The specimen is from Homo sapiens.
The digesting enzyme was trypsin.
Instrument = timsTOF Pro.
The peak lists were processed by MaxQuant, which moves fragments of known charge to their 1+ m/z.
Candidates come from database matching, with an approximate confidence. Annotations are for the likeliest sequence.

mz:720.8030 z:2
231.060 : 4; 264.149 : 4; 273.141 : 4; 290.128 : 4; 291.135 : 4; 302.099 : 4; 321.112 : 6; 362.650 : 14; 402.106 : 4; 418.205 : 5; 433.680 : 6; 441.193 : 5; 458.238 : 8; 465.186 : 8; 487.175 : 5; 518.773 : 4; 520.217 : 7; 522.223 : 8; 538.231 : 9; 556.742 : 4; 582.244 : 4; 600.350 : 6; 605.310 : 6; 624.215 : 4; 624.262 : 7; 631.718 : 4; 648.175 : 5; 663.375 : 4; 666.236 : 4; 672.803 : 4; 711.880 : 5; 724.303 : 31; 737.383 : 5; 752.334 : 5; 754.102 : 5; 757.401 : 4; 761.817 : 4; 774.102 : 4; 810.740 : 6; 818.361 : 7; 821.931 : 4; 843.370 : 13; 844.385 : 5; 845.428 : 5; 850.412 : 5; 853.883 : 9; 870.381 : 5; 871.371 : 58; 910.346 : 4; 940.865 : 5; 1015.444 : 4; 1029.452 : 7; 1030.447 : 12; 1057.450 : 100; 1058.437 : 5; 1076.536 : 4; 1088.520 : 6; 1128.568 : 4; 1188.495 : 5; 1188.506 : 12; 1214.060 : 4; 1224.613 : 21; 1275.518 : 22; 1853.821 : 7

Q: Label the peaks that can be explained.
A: 302.099 -> internal EDG | 362.650 -> b_6++ | 520.217 -> b_4-H2O | 538.231 -> b_4 | 724.303 -> b_6 | 843.370 -> a_7 | 871.371 -> b_7 | 1029.452 -> a_8 | 1057.450 -> b_8 | 1188.495 -> b_9 | 1275.518 -> b_10

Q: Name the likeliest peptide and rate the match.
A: RHEDGEFWMSF
Conf.: 0.98
Runners-up: none

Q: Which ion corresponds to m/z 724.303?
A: The signal at m/z 724.303 is annotated b_6: the first 6 residues (RHEDGE), charge 1+.

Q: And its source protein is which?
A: Calpain-2 catalytic subunit (CAPN2, P17655), residues 318 to 328.

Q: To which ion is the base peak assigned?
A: m/z 1057.450 = b_8; the first 8 residues (RHEDGEFW), charge 1+.

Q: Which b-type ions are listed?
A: b4, b6, b7, b8, b9 and b10.